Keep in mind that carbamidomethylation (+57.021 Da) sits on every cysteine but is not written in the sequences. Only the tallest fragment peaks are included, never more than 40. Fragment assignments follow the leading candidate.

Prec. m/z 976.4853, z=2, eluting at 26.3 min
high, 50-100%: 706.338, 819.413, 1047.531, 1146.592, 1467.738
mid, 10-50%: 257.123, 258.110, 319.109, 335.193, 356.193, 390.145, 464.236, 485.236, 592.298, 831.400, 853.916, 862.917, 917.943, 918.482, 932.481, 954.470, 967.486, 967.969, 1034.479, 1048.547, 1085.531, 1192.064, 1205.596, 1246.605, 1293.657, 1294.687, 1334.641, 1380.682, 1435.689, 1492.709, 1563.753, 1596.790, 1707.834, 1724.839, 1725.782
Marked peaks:
mz,ion
335.19,y(3)+
464.24,y(4)+
592.30,y(5)+
706.34,y(6)+
819.41,y(7)+
918.48,y(8)+
1047.53,y(9)+
1146.59,y(10)+
1293.66,y(11)+
1380.68,y(12)+
1467.74,y(13)+
1596.79,y(14)+
1724.84,y(15)+
862.92,y(15)++
356.19,b(3)+
485.24,b(4)+
1034.48,b(9)+
1707.83,y(15)-NH3+
853.92,y(15)-H2O++
917.94,y(16)-H2O++
967.49,prec-H2O++
967.97,prec-NH3++
257.12,internal QQ
258.11,internal QE
Peptide candidates:
  VQQESSFVEVLNQETSK, firm
PTMs: none
Elemental formula: C83H134N22O32
Precursor mass error: +1.3 ppm
Matched intensity: 73%
Bond coverage: 13 of 16
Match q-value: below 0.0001
From protein: AAA family ATPase (HNV28_35755, A0A7Y4IRY4)
Residues: 12-28

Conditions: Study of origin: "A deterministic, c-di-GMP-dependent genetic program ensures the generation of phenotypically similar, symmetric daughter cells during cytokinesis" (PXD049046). Source species: Myxococcus xanthus. Conditions of this sample: material: cells; treatment: biotin 100 µM and cephalexin 35 µg/ml; time: 4 h; medium: 1% CTT liquid medium; extract: streptavidin enrichment of biotinylated proteins, on-bead tryptic digest. Digestion protease: trypsin. Instrument: Orbitrap Exploris 480 (fragmentation by HCD).